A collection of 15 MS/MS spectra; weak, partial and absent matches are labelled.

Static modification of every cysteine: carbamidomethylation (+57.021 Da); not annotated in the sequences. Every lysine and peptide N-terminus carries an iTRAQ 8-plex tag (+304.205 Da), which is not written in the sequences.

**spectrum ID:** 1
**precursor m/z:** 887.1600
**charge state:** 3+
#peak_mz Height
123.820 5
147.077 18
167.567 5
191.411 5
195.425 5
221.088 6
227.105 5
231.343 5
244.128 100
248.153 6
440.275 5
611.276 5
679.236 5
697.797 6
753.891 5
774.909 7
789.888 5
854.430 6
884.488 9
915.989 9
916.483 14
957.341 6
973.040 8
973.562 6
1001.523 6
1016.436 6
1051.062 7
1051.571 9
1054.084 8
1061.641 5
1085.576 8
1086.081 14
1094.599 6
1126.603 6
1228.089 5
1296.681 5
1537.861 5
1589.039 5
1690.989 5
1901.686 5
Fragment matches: 147.077 y1 | 244.128 y2 | 916.483 b14^2 | 973.040 b15^2 | 1001.523 b16^2 | 1051.062 b17^2 | 1094.599 b18^2 | 227.105 y2-NH3 | 1085.576 b18-H2O^2 | 1086.081 b18-NH3^2 | 1051.571 b17^2 M+1
Sequence: AAQMGILAFMVHEQLGVSLLPQ isolated at M+2 (fair, 70%)

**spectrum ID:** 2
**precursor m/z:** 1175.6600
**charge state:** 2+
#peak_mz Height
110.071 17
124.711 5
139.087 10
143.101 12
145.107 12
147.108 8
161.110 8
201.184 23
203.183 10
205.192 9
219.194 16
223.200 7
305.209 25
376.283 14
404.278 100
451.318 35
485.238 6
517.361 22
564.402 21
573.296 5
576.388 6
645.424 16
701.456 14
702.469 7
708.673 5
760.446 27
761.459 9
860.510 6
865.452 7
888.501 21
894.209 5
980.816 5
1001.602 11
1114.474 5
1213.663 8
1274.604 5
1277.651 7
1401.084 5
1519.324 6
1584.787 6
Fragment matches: 451.318 y1 | 564.402 y2 | 701.456 y3 | 404.278 b1 | 517.361 b2 | 645.424 b3 | 760.446 b4 | 888.501 b5 | 1001.602 b6 | 1277.651 b8 | 1213.663 b8-CH4SO | 376.283 a1 | 860.510 a5 | 110.071 immonium H | 305.209 intact tag
Sequence: VIQDQIM[Oxidation]ELEEHIK isolated at M+1 (firm, 99%)
Mods: oxidation on M7
Intensity explained: 63%
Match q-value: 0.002

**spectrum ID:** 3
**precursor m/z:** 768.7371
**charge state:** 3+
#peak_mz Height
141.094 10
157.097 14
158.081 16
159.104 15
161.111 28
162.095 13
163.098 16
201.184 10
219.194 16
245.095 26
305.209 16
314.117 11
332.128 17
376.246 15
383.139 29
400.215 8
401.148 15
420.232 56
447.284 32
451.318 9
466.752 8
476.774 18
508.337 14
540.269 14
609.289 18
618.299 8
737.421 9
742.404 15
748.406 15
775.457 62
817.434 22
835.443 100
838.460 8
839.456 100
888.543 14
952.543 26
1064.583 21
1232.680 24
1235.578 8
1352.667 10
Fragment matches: 451.318 y1 | 508.337 y2 | 742.404 y4 | 839.456 y5 | 420.232 y5^2 | 952.543 y6 | 476.774 y6^2 | 376.246 b1 | 447.284 b2 | 1352.667 b11 | 775.457 y5-CH4SO | 888.543 y6-CH4SO | 1235.578 b10-H2O | 314.117 int. PSM[Oxidation]-H2O | 332.128 int. PSM[Oxidation] | 305.209 intact tag
Sequence: AAPSTSPM[Dioxidation]SSVLPSM[Oxidation]GK (speculative, 35%)

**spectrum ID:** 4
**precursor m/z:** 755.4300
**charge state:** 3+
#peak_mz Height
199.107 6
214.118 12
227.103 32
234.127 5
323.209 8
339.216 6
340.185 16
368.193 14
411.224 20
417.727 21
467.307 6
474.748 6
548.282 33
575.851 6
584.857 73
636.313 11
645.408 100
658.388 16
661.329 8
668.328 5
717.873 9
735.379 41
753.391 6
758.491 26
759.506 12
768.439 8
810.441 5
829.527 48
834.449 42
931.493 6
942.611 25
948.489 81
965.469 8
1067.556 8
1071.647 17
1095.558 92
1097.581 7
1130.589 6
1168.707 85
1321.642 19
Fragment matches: 645.408 y5 | 323.209 y5^2 | 758.491 y6 | 829.527 y7 | 942.611 y8 | 1071.647 y9 | 1168.707 y10 | 584.857 y10^2 | 658.388 y11^2 | 636.313 b3 | 735.379 b4 | 834.449 b5 | 948.489 b6 | 1095.558 b7 | 1321.642 b9 | 575.851 y10-H2O^2 | 199.107 int. PE-CO | 214.118 int. VN | 227.103 int. PE | 340.185 int. PEI | 411.224 int. PEIA
Sequence: TDDVVNFPEIAIPLLFR isolated at M+1 (firm, 99%)
Mods: only the fixed ones
Intensity explained: 81%
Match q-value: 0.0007

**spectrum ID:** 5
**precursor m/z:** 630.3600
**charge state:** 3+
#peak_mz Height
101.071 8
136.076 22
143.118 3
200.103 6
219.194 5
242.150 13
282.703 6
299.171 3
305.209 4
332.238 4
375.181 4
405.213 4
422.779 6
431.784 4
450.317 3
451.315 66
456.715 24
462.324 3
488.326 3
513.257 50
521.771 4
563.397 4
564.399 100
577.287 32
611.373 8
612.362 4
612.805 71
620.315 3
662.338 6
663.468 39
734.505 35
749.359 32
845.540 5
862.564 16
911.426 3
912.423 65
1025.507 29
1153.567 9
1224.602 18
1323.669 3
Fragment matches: 451.315 y1 | 564.399 y2 | 282.703 y2^2 | 663.468 y3 | 332.238 y3^2 | 734.505 y4 | 862.564 y5 | 431.784 y5^2 | 488.326 y6^2 | 620.315 b3 | 749.359 b4 | 912.423 b5 | 1025.507 b6 | 1153.567 b7 | 1224.602 b8 | 1323.669 b9 | 845.540 y5-NH3 | 200.103 int. QA | 242.150 int. LQ | 299.171 int. QAV | 405.213 int. YLQ | 101.071 immonium Q | 136.076 immonium Y | 305.209 intact tag
Sequence: ADEEYLQAVLK isolated at M+2 (firm, 99%)
Mods: only the fixed ones
Intensity explained: 68%
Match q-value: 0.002

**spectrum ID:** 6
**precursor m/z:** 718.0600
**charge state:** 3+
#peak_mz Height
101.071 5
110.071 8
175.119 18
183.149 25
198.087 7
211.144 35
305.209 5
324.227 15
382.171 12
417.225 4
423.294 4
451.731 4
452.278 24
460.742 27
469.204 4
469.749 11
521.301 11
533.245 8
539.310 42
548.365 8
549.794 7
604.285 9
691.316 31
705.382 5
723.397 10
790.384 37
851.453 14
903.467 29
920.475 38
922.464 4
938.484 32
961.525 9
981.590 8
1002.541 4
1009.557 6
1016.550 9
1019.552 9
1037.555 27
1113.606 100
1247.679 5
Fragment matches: 175.119 y1 | 533.245 y4 | 604.285 y5 | 691.316 y6 | 790.384 y7 | 903.467 y8 | 1016.550 y9 | 1113.606 y10 | 452.278 b1 | 539.310 b2 | 723.397 b4 | 851.453 b5 | 938.484 b6 | 1037.555 b7 | 1247.679 b9 | 521.301 b2-H2O | 705.382 b4-H2O | 920.475 b6-H2O | 1019.552 b7-H2O | 1009.557 a7 | 183.149 int. PL-CO | 211.144 int. PL | 324.227 int. PLI | 423.294 int. VPLI | 101.071 immonium Q
Sequence: FSPSQSVPLIVSAGWDR isolated at M+2 (firm, 99%)
Mods: only the fixed ones
Intensity explained: 82%
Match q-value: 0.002

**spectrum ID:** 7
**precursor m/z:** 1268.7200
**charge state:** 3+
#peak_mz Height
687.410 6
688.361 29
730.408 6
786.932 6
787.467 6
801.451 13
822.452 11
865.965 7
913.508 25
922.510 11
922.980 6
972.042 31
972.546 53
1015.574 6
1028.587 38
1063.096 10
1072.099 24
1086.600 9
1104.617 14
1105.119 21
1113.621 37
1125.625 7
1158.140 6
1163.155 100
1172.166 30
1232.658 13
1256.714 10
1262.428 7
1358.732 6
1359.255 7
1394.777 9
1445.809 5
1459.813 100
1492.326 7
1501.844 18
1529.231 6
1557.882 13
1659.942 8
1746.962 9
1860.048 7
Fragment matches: 688.361 y6 | 801.451 y7 | 1015.574 y9 | 1086.600 y10 | 1459.813 y13 | 1659.942 y15 | 1746.962 y16 | 1860.048 y17 | 786.932 b12^2 | 822.452 b13^2 | 865.965 b14^2 | 922.510 b15^2 | 972.042 b16^2 | 1028.587 b17^2 | 1072.099 b18^2 | 1172.166 b20^2 | 1557.882 b27^2 | 913.508 b15-H2O^2 | 1063.096 b18-H2O^2 | 1113.621 b19-H2O^2 | 1163.155 b20-H2O^2 | 1492.326 b26-H2O^2 | 972.546 b16^2 M+1
Sequence: ERDGNQSVAVVLASLVLSTVPYLATLLPSETVR isolated at M+2 (good, 90%)
Mods: only the fixed ones
Intensity explained: 79%
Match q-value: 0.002

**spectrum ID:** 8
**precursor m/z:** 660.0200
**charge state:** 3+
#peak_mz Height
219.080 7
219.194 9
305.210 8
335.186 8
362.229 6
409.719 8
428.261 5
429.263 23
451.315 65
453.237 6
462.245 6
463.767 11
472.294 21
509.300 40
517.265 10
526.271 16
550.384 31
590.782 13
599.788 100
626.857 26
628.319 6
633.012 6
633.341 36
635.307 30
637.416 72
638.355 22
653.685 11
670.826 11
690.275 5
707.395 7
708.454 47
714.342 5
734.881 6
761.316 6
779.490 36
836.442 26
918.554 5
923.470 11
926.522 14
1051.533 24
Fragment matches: 451.315 y1 | 550.384 y2 | 637.416 y3 | 708.454 y4 | 779.490 y5 | 926.522 y6 | 463.767 y6^2 | 734.881 y11^2 | 362.229 b1 | 509.300 b2 | 707.395 b4 | 836.442 b5 | 923.470 b6 | 1051.533 b7 | 638.355 precursor-CH4SO^3 | 653.685 precursor-H2O^3 | 219.080 int. M[Oxidation]A | 690.275 int. PTESQM[Oxidation] | 305.210 intact tag
Sequence: GFPTESQM[Oxidation]AASVK isolated at M+1 (firm, 99%)
Mods: oxidation on M8
Intensity explained: 56%
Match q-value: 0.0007

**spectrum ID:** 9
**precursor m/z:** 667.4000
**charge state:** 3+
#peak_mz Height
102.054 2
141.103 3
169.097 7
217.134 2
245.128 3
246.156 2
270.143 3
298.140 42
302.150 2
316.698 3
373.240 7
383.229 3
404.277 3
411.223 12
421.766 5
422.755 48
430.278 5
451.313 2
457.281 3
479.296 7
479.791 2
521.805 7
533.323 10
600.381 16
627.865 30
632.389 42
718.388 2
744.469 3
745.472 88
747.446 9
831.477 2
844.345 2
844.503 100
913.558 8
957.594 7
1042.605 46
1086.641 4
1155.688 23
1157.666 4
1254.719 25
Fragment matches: 246.156 y2 | 430.278 y4 | 600.381 y6 | 747.446 y7 | 844.503 y8 | 422.755 y8^2 | 957.594 y9 | 479.296 y9^2 | 1086.641 y10 | 1157.666 y11 | 1254.719 y12 | 627.865 y12^2 | 404.277 b1 | 533.323 b2 | 632.389 b3 | 745.472 b4 | 913.558 b6 | 1042.605 b7 | 1155.688 b8 | 141.103 int. PA-CO | 169.097 int. PA | 217.134 int. PF-CO | 245.128 int. PF | 298.140 int. PAE | 302.150 int. PFG | 411.223 int. IPAE | 102.054 immonium E
Sequence: VEVIPAELPFGLAIAR isolated at M+1 (firm, 99%)
Mods: only the fixed ones
Intensity explained: 92%
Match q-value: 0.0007

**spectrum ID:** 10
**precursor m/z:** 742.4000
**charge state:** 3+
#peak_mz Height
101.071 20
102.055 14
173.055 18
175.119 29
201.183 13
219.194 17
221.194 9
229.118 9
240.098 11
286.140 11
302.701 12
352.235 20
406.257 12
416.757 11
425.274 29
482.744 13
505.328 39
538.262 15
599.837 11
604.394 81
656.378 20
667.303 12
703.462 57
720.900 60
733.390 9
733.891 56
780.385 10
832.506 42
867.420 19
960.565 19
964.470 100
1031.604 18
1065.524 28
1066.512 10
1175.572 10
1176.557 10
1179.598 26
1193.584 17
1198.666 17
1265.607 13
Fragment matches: 175.119 y1 | 538.262 y4 | 667.303 y5 | 780.385 y6 | 867.420 y7 | 964.470 y8 | 482.744 y8^2 | 1065.524 y9 | 1193.584 y10 | 406.257 b1 | 505.328 b2 | 604.394 b3 | 703.462 b4 | 832.506 b5 | 960.565 b6 | 1031.604 b7 | 1175.572 y10-H2O | 1176.557 y10-NH3 | 229.118 int. VE | 286.140 int. TPS | 101.071 immonium Q | 102.055 immonium E
Sequence: TVVVEQAQTPSLETFDR isolated at M+1 (firm, 99%)
Mods: only the fixed ones
Intensity explained: 62%
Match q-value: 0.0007

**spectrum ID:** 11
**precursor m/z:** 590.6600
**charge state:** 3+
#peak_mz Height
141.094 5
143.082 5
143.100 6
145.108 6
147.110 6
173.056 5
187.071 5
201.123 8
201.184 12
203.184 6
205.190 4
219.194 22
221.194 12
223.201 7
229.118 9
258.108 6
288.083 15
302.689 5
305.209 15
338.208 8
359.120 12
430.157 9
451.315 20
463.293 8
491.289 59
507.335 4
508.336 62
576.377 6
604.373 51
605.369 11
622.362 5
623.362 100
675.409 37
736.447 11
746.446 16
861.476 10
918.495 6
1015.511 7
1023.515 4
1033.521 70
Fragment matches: 451.315 y1 | 508.336 y2 | 623.362 y3 | 736.447 y4 | 1023.515 y7 | 491.289 b1 | 604.373 b2 | 675.409 b3 | 746.446 b4 | 861.476 b5 | 918.495 b6 | 1033.521 b7 | 1015.511 b7-H2O | 463.293 a1 | 576.377 a2 | 143.082 int. AA | 173.056 int. DG | 187.071 int. AD | 201.123 int. DI-CO | 229.118 int. DI | 258.108 int. AAD | 288.083 int. DGD | 359.120 int. ADGD | 305.209 intact tag
Sequence: WIAADGDIDGK isolated at M+1 (firm, 99%)
Mods: only the fixed ones
Intensity explained: 81%
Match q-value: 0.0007

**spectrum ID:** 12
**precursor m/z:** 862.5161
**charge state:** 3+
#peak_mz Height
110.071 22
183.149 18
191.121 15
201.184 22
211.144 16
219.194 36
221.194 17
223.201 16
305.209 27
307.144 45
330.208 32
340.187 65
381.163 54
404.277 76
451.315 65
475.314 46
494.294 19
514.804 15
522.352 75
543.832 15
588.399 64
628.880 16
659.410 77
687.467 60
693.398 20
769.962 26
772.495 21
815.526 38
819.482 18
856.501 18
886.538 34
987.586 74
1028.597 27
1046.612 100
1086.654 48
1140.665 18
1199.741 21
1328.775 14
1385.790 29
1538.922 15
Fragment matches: 451.315 y1 | 522.352 y2 | 659.410 y3 | 330.208 y3^2 | 772.495 y4 | 886.538 y5 | 987.586 y6 | 494.294 y6^2 | 1086.654 y7 | 543.832 y7^2 | 1199.741 y8 | 1328.775 y9 | 1538.922 y11 | 769.962 y11^2 | 404.277 b1 | 475.314 b2 | 588.399 b3 | 687.467 b4 | 815.526 b5 | 1046.612 b8 | 1385.790 b11 | 1028.597 b8-H2O | 856.501 precursor-NH3^3 | 183.149 int. PL-CO | 211.144 int. PL | 340.187 int. PLE | 110.071 immonium H | 305.209 intact tag
Sequence: VALVQSGSPLEIVTNLHAK isolated at M+1 (firm, 99%)
Mods: only the fixed ones
Intensity explained: 80%
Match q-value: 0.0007

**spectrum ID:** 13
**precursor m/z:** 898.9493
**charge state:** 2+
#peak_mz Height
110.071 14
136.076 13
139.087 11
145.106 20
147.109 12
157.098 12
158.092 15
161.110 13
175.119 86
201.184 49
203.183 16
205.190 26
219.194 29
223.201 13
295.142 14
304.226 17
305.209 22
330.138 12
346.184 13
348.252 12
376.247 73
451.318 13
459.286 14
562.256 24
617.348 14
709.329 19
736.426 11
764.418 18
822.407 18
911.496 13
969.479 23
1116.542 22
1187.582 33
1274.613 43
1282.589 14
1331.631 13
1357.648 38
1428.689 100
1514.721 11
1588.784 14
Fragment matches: 175.119 y1 | 346.184 y3 | 562.256 y5 | 709.329 y6 | 822.407 y7 | 969.479 y8 | 1116.542 y9 | 1187.582 y10 | 1274.613 y11 | 376.247 b1 | 158.092 y1-NH3 | 1357.648 y12-CH4SO | 459.286 b2-CH4SO | 764.418 b5-CH4SO | 911.496 b6-CH4SO | 348.252 a1 | 295.142 int. FF
Sequence: AM[Oxidation]SAFFLFSQ[Deamidated]GNR (fair, 65%); else AM[Oxidation]SAFFLFSQGN[Deamidated]R (speculative, 30%)
These differ only in where the modification sits.

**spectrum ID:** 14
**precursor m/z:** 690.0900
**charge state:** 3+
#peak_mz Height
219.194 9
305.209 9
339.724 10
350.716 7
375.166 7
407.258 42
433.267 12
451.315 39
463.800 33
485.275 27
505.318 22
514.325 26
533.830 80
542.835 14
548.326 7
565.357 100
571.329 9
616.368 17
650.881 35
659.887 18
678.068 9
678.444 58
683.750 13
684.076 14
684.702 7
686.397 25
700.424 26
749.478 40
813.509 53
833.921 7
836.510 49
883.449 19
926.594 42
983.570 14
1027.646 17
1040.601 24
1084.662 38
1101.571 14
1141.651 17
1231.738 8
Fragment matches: 451.315 y1 | 565.357 y2 | 678.444 y3 | 339.724 y3^2 | 749.478 y4 | 836.510 y5 | 983.570 y6 | 1040.601 y7 | 1141.651 y8 | 571.329 y8^2 | 433.267 b1 | 700.424 b4 | 813.509 b5 | 926.594 b6 | 1027.646 b7 | 1084.662 b8 | 1231.738 b9 | 548.326 y2-NH3 | 683.750 precursor-H2O^3 | 684.076 precursor-NH3^3 | 305.209 intact tag
Sequence: QGPIILTGFSALNK isolated at M+1 (firm, 99%)
Mods: only the fixed ones
Intensity explained: 59%
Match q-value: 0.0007

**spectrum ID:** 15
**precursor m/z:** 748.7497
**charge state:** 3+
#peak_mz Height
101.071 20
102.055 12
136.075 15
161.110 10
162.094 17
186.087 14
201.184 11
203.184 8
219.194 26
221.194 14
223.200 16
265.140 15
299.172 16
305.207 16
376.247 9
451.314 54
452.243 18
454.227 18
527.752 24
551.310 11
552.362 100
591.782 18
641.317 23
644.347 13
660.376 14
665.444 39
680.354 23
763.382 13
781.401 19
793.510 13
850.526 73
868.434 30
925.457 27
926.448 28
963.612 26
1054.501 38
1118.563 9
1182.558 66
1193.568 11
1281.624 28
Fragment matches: 451.314 y1 | 552.362 y2 | 665.444 y3 | 793.510 y4 | 850.526 y5 | 963.612 y6 | 452.243 b1 | 551.310 b2 | 680.354 b3 | 781.401 b4 | 868.434 b5 | 925.457 b6 | 1054.501 b7 | 1182.558 b8 | 1281.624 b9 | 763.382 b4-H2O | 1118.563 b8-CH4SO | 186.087 int. GQ | 299.172 int. LGQ | 101.071 immonium Q | 102.055 immonium E
Sequence: M[Oxidation]VETSGQ[Deamidated]QVLGQITK (firm, 98%)
Mods: oxidation on M1 and deamidation on Q7
Intensity explained: 68%
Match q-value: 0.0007

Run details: This one is from Phaeodactylum tricornutum. The sample was digested using trypsin. Note that the instrument was LTQ Orbitrap Velos.